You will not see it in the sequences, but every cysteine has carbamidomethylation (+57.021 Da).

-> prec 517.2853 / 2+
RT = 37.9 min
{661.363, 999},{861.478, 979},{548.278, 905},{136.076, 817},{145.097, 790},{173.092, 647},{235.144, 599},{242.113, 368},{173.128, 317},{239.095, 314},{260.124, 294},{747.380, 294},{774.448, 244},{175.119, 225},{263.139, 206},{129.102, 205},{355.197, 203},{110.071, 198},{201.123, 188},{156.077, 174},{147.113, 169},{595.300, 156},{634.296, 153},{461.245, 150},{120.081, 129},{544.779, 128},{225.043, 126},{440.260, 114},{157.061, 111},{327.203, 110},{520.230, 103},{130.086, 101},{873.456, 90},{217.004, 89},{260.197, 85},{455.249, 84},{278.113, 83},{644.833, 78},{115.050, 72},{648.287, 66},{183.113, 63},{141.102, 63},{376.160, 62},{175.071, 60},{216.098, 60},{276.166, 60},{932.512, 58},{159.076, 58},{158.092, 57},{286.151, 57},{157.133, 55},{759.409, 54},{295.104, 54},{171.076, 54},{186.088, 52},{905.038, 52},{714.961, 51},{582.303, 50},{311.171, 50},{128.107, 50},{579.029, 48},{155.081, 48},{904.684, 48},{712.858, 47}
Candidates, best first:
  TASLLSNATR, 99%
Bonds covered: 8 of 9; Taxon: Phaffia rhodozyma; Observed mass: 1032.556 Da
Fragment ions:
- 175.119: y1
- 276.166: y2
- 461.245: y4
- 548.278: y5
- 661.363: y6
- 774.448: y7
- 861.478: y8
- 932.512: y9
- 173.092: b2
- 260.124: b3
- 158.092: y1-NH3
- 155.081: b2-H2O
- 242.113: b3-H2O
- 355.197: b4-H2O
- 145.097: a2
- 159.076: AS internal
- 173.128: SL-CO internal
- 183.113: SL-H2O internal
- 186.088: NA internal
- 201.123: SL internal

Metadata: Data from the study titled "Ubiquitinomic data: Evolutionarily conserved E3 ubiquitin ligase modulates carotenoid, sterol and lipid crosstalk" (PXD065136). The sample derives from Phaffia rhodozyma. Experimental condition: strain: CBS 6938; genotype: wild type; material: cells; time: 12 h culture; extract: K-ε-GG ubiquitin remnant peptide enrichment. The digestion used trypsin. Mass spectrometer Q Exactive HF-X, fragmentation HCD.